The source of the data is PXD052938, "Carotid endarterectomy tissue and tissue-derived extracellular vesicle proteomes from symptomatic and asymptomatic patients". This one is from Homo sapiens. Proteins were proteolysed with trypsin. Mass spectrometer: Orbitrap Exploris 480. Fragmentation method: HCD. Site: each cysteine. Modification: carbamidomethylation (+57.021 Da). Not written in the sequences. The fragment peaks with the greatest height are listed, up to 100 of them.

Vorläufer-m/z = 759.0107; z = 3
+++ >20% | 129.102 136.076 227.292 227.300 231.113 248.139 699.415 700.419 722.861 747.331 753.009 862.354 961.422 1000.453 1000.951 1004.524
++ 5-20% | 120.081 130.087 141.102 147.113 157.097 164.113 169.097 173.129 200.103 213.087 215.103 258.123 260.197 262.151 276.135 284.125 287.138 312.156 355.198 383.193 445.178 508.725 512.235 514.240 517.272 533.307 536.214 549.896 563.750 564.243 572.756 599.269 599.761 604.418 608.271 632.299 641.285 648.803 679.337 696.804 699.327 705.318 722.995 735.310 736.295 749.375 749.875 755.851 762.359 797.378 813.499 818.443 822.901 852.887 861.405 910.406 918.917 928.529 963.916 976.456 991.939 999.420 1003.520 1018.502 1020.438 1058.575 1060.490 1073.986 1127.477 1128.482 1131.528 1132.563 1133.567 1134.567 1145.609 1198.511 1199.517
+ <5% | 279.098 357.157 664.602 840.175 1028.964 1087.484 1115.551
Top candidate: unassigned
Measured neutral mass: 2274.010 Da